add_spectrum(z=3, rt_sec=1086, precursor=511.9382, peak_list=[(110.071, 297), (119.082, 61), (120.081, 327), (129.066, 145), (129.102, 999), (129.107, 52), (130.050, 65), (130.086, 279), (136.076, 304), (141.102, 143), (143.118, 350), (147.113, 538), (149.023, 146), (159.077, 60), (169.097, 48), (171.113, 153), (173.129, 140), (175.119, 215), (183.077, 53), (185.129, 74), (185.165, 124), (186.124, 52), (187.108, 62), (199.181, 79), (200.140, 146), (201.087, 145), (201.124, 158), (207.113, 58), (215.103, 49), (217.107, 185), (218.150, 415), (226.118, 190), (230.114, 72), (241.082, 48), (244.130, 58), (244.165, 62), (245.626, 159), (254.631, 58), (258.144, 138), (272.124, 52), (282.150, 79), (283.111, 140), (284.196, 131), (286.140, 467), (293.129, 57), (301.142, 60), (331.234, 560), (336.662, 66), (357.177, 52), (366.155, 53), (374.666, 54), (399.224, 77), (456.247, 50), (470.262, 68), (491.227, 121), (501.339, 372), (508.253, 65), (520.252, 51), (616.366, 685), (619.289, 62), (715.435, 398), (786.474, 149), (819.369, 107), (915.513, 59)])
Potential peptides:
- [Carbamidomethyl]-GKM[Oxidation]TQEAVDGILAK, probability 30%
- GK[Carbamidomethyl]M[Oxidation]TQEAVDGILAK, probability 30%
- anything else, probability 40%
Precursor neutral mass: 1532.793 Da
Fragment matches (best match):
  147.11 y1
  218.15 y2
  331.23 y3
  501.34 y5
  616.37 y6
  715.44 y7
  786.47 y8
  915.51 y9
  491.23 b4
  619.29 b5
  374.67 b6²⁺
  819.37 b7
  129.10 y1-H2O
  130.09 y1-NH3
  200.14 y2-H2O
  201.12 y2-NH3
  226.12 b2-NH3
  301.14 b5-H2O²⁺
  366.16 b6-NH3²⁺
  272.12 int(VDG)
  284.20 int(GIL)
  286.14 int(AVD)
  399.22 int(DGIL)

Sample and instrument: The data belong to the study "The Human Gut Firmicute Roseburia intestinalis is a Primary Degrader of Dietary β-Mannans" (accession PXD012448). Sample from Roseburia intestinalis L1-82. Sample conditions: strain: L1-82; genome: PRJNA30005; medium: YCFA with 0.5% acetylated galactoglucomannan; time: mid-exponential phase. Protease used: trypsin. Spectra from Q Exactive, fragmentation method HCD.